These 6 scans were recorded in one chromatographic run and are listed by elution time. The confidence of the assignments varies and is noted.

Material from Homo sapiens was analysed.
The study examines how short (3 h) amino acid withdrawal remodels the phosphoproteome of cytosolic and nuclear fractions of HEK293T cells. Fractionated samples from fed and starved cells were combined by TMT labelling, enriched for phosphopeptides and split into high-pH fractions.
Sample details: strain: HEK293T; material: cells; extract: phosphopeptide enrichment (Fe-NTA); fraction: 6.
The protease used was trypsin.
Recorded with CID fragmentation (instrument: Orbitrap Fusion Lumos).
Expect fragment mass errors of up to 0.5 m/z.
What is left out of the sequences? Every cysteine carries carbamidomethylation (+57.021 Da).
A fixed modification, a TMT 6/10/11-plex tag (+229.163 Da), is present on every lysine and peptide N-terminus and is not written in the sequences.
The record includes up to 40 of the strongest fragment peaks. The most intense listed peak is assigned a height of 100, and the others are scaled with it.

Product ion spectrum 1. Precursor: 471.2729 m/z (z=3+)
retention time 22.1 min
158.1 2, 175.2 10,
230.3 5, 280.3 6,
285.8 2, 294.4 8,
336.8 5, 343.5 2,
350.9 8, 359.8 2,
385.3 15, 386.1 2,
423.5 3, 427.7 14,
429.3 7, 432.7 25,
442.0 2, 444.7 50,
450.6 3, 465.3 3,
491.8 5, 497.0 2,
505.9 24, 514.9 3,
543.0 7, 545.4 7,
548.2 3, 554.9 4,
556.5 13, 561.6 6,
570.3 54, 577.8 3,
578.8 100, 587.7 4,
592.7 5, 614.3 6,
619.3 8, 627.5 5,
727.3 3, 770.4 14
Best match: RPASALWPER
ID confidence: 0.40
Peak assignments:
m/z 175.2: y1
m/z 350.9: y5^2+
m/z 554.9: b8^2+
m/z 570.3: y4-NH3
m/z 619.3: b9^2+

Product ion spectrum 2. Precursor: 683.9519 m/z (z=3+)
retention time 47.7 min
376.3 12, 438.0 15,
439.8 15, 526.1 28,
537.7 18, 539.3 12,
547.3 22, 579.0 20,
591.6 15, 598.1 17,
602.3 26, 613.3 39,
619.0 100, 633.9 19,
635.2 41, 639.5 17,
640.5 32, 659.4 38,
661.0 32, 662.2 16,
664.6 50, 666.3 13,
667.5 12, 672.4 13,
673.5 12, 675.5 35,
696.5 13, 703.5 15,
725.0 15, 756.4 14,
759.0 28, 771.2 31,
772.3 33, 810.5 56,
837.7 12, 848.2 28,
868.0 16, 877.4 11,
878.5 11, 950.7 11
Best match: FPQGPPS(+79.97)QMGS(+79.97)PMGSR
ID confidence: 0.90
Calculated mass: 2048.8453 Da
Peak assignments:
m/z 526.1: b8-H3PO4^2+
m/z 547.3: y5
m/z 602.3: b3
m/z 640.5: b9^2+
m/z 659.4: b4
m/z 696.5: y12^2+
m/z 703.5: b11-H3PO4^2+
m/z 725.0: y13^2+
m/z 756.4: b5
m/z 771.2: y7
m/z 837.7: y15^2+

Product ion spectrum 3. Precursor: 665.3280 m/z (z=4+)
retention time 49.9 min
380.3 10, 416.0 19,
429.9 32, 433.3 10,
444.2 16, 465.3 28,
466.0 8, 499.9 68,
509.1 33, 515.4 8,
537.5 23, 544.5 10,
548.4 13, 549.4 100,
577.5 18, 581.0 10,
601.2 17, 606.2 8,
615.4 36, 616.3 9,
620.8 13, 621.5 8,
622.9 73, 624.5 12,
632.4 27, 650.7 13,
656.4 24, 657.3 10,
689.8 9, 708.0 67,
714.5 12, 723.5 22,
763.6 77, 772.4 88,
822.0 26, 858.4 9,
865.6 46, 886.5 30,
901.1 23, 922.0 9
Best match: HTFSGVAS(+79.97)VESSSGEAFHVGK
ID confidence: 0.50
Alternative assignments: HTFSGVASVES(+79.97)SSGEAFHVGK (0.25); HTFSGVASVESSS(+79.97)GEAFHVGK (0.10); HTFSGVASVESS(+79.97)SGEAFHVGK (0.10)
These differ only in where the modification sits.
Peak assignments (top candidate):
m/z 380.3: b5^2+
m/z 429.9: b6^2+
m/z 433.3: y2
m/z 465.3: b7^2+
m/z 499.9: b8-H3PO4^2+
m/z 509.1: y7^2+
m/z 515.4: y3-NH3
m/z 537.5: y8^2+
m/z 577.5: y14^3+
m/z 581.0: y9^2+
m/z 615.4: b3
m/z 616.3: b3 isotope
m/z 624.5: y10^2+
m/z 822.0: b14^2+
m/z 858.4: b6
m/z 865.6: y14^2+
m/z 886.5: b15^2+
m/z 901.1: y15^2+
m/z 922.0: b16^2+

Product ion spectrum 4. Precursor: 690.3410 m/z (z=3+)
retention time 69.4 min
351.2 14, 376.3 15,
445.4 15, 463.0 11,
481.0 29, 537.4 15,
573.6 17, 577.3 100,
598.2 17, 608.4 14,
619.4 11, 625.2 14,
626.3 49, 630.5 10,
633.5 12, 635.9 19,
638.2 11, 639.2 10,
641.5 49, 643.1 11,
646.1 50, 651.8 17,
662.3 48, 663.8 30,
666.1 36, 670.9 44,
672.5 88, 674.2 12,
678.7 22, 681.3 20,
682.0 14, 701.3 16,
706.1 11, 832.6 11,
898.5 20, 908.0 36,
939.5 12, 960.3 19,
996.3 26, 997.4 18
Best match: no reliable match

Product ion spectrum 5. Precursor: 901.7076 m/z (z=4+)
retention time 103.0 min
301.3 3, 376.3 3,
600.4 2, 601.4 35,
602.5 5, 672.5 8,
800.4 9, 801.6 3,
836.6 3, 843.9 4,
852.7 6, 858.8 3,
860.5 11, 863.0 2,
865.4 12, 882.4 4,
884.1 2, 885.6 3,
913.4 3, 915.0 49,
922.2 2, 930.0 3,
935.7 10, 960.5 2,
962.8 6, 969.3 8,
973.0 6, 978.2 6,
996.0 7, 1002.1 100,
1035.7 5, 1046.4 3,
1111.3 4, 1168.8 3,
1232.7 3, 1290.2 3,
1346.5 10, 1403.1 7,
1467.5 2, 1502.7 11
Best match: TVLS(+79.97)LFDEEEDKM(+15.99)EDQNIIQAPQK
ID confidence: 0.75
Alternative assignments: T(+79.97)VLSLFDEEEDKM(+15.99)EDQNIIQAPQK (0.15)
These differ only in where the modification sits.
Peak assignments (top candidate):
m/z 301.3: y3^2+
m/z 376.3: y1
m/z 601.4: y3
m/z 602.5: y3 isotope
m/z 672.5: y4
m/z 800.4: y5
m/z 801.6: y5 isotope
m/z 973.0: b12^2+
m/z 1046.4: b13^2+
m/z 1111.3: b14^2+
m/z 1168.8: b15^2+
m/z 1232.7: b16^2+
m/z 1346.5: b18^2+
m/z 1502.7: b21^2+

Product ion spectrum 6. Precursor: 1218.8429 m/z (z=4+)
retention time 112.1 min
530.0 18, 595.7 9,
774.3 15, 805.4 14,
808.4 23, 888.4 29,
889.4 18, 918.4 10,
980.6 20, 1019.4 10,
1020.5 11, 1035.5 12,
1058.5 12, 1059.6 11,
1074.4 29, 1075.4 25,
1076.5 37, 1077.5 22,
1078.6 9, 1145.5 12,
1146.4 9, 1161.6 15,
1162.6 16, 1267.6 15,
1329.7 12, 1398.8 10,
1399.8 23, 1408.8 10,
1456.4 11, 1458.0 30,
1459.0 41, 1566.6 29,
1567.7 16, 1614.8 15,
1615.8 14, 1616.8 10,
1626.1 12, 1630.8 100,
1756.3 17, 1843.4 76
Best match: unidentified